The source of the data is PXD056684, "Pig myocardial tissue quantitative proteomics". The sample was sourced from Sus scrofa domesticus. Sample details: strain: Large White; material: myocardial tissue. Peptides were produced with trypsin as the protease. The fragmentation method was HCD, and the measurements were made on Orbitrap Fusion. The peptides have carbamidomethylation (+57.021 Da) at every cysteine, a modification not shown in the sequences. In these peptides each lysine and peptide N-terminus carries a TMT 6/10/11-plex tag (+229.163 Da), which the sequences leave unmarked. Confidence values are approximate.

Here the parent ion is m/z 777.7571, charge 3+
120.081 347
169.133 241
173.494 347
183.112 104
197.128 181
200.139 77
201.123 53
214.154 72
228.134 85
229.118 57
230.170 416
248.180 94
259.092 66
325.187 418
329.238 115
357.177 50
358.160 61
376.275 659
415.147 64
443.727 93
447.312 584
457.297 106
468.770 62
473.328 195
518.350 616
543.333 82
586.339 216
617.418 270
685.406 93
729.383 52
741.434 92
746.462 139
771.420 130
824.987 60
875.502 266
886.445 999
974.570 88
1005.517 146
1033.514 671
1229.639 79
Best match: VGAEGQDFPVQVEEVAAK
Match probability: 0.99
Modifications: only the fixed ones
Precursor error: -1.2 ppm
Backbone bonds with an ion: 14 of 17
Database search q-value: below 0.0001
Observed mass: 2330.249 Da
Fragment assignments: {"886.445": "b7", "1033.514": "b8", "376.275": "y1", "518.350": "y3", "447.312": "y2", "325.187": "int PVQ", "230.170": "intact tag", "120.081": "F immonium", "617.418": "y4", "875.502": "y6", "169.133": "int PV-28", "586.339": "b4", "197.128": "int PV", "1005.517": "a8", "746.462": "y5", "771.420": "b6", "329.238": "b1", "457.297": "b3", "974.570": "y7", "228.134": "int VQ", "1229.639": "b10", "200.139": "int VQ-28", "259.092": "int EE", "358.160": "int VEE", "229.118": "int VE", "201.123": "int VE-28", "357.177": "int QVE"}